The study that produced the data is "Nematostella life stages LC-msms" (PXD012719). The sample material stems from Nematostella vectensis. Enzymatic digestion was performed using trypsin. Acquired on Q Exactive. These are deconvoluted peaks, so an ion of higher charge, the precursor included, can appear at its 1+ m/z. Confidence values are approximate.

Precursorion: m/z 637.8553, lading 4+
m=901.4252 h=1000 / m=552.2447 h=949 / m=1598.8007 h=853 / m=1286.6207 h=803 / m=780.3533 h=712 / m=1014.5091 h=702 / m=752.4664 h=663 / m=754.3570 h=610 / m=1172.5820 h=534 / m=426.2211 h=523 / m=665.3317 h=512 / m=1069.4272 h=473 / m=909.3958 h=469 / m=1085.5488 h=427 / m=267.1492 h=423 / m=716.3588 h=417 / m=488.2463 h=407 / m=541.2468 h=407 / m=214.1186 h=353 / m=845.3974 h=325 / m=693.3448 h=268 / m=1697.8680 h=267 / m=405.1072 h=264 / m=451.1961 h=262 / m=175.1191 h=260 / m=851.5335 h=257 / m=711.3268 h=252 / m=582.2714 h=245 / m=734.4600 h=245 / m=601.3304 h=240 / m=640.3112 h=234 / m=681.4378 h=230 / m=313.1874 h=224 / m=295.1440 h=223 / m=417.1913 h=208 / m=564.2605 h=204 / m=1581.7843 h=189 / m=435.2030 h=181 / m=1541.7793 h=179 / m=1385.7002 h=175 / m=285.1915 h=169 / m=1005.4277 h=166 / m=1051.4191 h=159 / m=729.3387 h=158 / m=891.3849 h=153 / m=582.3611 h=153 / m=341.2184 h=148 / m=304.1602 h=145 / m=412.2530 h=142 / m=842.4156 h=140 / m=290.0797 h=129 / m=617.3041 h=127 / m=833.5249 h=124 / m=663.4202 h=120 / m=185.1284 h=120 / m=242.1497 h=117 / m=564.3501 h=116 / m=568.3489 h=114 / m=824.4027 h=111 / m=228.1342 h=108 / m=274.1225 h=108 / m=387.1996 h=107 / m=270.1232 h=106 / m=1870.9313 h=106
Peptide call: LAGLGLGVAVVGGVVNSALFNVDGGHR (confidence 99%)
Modified residues: none; Molecular formula: C113H186N34O33; Mass error: -0.0 ppm; Matched intensity: 53%; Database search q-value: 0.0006; Protein match: Prohibitin (NEMVEDRAFT_v1g177481, A7RG85); Species: Nematostella vectensis; Measured neutral mass: 2547.392 Da; Order not fixed by the main ion series: L1-A2, L4-G5, L6-G7, V8-A9, G13-V14, G24-H26
Assignments: 175.1191 [y1] | 426.2211 [y4] | 541.2468 [y5] | 640.3112 [y6] | 754.3570 [y7] | 901.4252 [y8] | 1014.5091 [y9] | 1085.5488 [y10] | 1172.5820 [y11] | 1286.6207 [y12] | 1385.7002 [y13] | 693.3448 [y13++] | 1541.7793 [y15] | 1598.8007 [y16] | 1697.8680 [y17] | 185.1284 [b2] | 242.1497 [b3] | 412.2530 [b5] | 582.3611 [b7] | 752.4664 [b9] | 851.5335 [b10] | 1581.7843 [y16-NH3] | 564.3501 [b7-H2O] | 663.4202 [b8-H2O] | 734.4600 [b9-H2O] | 833.5249 [b10-H2O] | 214.1186 [int VN] | 228.1342 [int GLG] | 313.1874 [int VVN] | 341.2184 [int GLGL]